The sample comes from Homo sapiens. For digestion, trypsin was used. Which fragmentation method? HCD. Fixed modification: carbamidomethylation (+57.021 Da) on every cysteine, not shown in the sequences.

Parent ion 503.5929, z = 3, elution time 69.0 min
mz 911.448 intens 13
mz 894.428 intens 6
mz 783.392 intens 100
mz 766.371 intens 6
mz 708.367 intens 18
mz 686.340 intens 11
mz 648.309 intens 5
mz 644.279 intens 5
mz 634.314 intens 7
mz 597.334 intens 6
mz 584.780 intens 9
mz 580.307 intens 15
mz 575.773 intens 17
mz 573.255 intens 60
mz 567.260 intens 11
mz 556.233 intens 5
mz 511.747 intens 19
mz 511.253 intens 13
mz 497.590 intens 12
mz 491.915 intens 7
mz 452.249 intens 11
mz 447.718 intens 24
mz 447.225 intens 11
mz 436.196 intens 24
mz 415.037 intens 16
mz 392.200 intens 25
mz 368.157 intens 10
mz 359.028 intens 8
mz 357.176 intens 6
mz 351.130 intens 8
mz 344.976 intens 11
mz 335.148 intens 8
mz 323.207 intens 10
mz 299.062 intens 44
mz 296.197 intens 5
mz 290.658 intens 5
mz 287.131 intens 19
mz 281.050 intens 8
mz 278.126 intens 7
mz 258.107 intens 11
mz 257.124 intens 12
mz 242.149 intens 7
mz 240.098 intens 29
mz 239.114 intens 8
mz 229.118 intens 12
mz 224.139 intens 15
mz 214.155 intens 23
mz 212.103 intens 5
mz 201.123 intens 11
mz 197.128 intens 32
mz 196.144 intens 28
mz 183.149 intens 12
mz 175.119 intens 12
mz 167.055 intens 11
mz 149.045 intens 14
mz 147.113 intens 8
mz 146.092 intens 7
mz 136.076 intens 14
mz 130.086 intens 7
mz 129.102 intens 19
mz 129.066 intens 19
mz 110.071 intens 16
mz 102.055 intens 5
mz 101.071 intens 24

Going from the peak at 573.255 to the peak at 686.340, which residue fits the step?
The spacing of 113.085 matches leucine or isoleucine (L/I), whose residue mass is 113.084.

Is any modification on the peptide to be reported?
Nope.

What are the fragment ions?
- 175.119: y1
- 335.148: y2
- 436.196: y3
- 573.255: y4
- 287.131: y4^2
- 686.340: y5
- 783.392: y6
- 392.200: y6^2
- 911.448: y7
- 584.780: y9^2
- 634.314: y10^2
- 242.149: b2
- 556.233: y4-NH3
- 278.126: y4-H2O^2
- 766.371: y6-NH3
- 894.428: y7-NH3
- 447.225: y7-H2O^2
- 447.718: y7-NH3^2
- 511.253: y8-H2O^2
- 511.747: y8-NH3^2
- 575.773: y9-H2O^2
- 224.139: b2-H2O
- 323.207: b3-H2O
- 452.249: b4-H2O
- 580.307: b5-H2O
- 708.367: b6-H2O
- 101.071: a1
- 214.155: a2
- 497.590: precursor-H2O^3
- 201.123: int VE-CO
- 229.118: int VE
- 239.114: int HT
- 240.098: int EQ-H2O
- 257.124: int QQ
- 258.107: int EQ
- 357.176: int VEQ
- 102.055: Imm-E
- 110.071: Imm-H

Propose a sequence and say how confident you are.
QLVEQQPIHTCR
ID confidence: 0.99

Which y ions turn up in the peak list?
y1, y2, y3, y4, y5, y6, y7, y9 and y10.